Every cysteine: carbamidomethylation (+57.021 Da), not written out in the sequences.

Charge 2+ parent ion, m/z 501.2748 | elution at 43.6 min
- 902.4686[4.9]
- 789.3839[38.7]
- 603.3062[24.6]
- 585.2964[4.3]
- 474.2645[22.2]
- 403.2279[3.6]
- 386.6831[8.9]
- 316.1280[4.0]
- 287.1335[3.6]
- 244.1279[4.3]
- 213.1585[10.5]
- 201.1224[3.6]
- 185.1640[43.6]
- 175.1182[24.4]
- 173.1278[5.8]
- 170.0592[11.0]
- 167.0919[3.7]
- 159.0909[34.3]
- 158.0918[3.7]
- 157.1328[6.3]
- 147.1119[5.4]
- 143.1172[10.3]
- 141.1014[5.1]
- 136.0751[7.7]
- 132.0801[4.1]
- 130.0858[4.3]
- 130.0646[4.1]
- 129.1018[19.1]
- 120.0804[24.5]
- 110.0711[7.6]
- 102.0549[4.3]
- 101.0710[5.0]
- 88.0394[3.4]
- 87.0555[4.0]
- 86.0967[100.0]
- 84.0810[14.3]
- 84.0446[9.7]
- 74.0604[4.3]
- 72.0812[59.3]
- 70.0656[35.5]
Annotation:
- 72.08: immonium V
- 84.04: immonium E-H2O
- 86.10: immonium L/I
- 102.05: immonium E
- 158.09: y1-NH3
- 159.09: immonium W
- 175.12: y1
- 185.16: a2
- 213.16: b2
- 287.13: y2-NH3
- 316.13: int WE
- 386.68: y6-NH3^2+
- 403.23: y3
- 474.26: y4
- 585.30: y5-H2O
- 603.31: y5
- 789.38: y6
- 902.47: y7
Top candidate: VLWEAVER
Estimated confidence: very high, 99%
Formula: C46H72N12O13
Monoisotopic mass: 1000.5342 Da
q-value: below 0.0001
Source protein: Amine oxidase domain-containing protein (PTTT1_LOCUS4330, A0A8J9X0M0)
Precursor neutral mass: 1000.535 Da
Residues the ladder does not order: V6-E7

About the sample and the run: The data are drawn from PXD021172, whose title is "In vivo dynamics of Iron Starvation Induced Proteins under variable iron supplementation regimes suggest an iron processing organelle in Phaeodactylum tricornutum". The sample was obtained from Phaeodactylum tricornutum. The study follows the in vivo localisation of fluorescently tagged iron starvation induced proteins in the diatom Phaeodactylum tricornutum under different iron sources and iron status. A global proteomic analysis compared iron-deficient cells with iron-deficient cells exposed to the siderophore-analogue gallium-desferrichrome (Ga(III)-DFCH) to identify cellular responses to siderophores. Experimental condition: material: cells. Proteins were proteolysed with trypsin. The instrument used was Q Exactive Plus.